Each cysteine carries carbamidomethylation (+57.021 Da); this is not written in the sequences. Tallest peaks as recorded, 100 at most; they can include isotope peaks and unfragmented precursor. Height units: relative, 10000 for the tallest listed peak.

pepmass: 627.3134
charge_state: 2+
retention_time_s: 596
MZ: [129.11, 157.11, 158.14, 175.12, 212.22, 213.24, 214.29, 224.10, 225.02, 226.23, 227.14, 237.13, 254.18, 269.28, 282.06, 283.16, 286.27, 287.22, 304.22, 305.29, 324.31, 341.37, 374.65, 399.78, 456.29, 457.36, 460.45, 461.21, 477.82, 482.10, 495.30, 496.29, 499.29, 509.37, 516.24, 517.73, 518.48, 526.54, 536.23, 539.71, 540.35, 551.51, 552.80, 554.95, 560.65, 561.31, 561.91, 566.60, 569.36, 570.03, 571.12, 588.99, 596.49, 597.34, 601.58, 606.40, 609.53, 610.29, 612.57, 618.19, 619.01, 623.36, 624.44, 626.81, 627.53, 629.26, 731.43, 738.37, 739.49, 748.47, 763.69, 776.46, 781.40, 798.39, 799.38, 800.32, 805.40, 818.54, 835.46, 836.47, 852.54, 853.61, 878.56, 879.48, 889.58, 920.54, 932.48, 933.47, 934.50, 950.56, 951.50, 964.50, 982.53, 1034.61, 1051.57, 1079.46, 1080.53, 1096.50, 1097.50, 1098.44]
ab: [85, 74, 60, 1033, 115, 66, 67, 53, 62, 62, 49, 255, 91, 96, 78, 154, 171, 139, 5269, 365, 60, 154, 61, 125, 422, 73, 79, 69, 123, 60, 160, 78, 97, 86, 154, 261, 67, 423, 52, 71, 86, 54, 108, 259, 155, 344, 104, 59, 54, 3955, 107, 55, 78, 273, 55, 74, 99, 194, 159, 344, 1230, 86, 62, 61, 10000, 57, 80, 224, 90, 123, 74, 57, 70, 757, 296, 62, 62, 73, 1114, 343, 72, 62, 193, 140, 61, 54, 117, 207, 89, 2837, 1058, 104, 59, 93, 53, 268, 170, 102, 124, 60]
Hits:
1. DSPRPGKPDER: 99%
Chemical formula: C51H84N18O19
Error: -3.0 ppm
Matched intensity: 53%
Bonds covered: 9 of 10
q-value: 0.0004
Source protein: RNA polymerase II subunit A C-terminal domain phosphatase (CTDP1, Q9Y5B0)
Organism: Homo sapiens
Neutral mass: 1252.612 Da
Fragment matches:
- y1 or a2, 175.12
- y2, 304.22
- y7(2+), 399.78
- b4, 456.29
- b4 13C, 457.36
- y8(2+), 477.82
- y4, 516.24
- y9(2+), 526.54
- y10(2+), 570.03
- b6, 610.29
- precursor-NH3(2+), 619.01
- b7, 738.37
- b7 13C, 739.49
- y7, 798.39
- y7 13C, 799.38
- b8, 835.46
- b8 13C, 836.47
- b9-H2O, 932.48
- b9-NH3, 933.47
- b9-NH3 13C, 934.50
- b9, 950.56
- b9 13C, 951.50
- b10, 1079.46
- b10 13C, 1080.53

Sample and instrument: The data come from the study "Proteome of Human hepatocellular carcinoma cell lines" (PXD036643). The sample is from Homo sapiens. Sample conditions: run type: fraction series; strain: HCCLM3; material: cultured cells; health: hepatocellular carcinoma; medium: DMEM with 10% fetal bovine serum; extract: whole-cell lysate tryptic peptides, high-pH reversed-phase fractionated; fraction: 1. The protein sample was treated with trypsin for digestion. Acquired on Q Exactive HF with HCD. MS2 resolution: low (0.5 m/z tolerance).